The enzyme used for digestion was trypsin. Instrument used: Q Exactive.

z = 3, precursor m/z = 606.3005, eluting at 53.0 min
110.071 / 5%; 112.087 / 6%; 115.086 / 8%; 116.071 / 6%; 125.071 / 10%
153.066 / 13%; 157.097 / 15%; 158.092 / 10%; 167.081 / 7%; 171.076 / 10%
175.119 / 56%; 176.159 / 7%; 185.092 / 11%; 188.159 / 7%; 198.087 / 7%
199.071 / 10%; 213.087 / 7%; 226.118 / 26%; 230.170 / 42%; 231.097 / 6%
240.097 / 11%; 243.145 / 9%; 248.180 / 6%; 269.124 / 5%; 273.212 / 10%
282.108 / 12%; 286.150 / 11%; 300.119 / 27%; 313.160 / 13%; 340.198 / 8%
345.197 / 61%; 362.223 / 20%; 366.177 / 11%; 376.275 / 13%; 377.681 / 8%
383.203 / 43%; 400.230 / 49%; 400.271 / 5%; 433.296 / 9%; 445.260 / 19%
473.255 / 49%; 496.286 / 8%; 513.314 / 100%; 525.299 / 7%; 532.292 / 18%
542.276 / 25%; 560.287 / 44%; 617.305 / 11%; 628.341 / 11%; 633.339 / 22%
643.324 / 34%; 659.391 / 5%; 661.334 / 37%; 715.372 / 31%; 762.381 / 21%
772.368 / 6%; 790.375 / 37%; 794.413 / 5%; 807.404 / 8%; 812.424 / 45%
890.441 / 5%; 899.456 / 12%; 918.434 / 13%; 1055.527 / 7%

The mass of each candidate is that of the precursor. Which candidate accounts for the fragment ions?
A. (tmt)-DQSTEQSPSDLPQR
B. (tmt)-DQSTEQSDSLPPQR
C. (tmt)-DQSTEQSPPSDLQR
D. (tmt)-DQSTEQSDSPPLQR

The peptide is (tmt)-DQSTEQSPSDLPQR (A).

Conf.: confident, 99%
Ions assigned:
- y4, 513.314
- b1, 345.197
- y1, 175.119
- b2, 473.255
- y3, 400.230
- y7, 812.424
- b3, 560.287
- y3-NH3, 383.203
- cleaved tag, 230.170
- b4, 661.334
- b5, 790.375
- b4-H2O, 643.324
- y6, 715.372
- int. PSD, 300.119
- int. PQ, 226.118
- b3-H2O, 542.276
- a4, 633.339
- a5, 762.381
- a2, 445.260
- a3, 532.292
- int. SP-CO, 157.097
- b6, 918.434
- int. PSD-H2O, 282.108
- y8, 899.456
- y5, 628.341
- int. SP, 185.092
- y2-NH3, 286.150
- y1-NH3, 158.092
- y4-NH3, 496.286
- int. TE-H2O, 213.087
- int. SP-H2O, 167.081
- b5-H2O, 772.368
- imm(R-NH3), 112.087
- int. TE, 231.097
- y7-H2O, 794.413
- a6, 890.441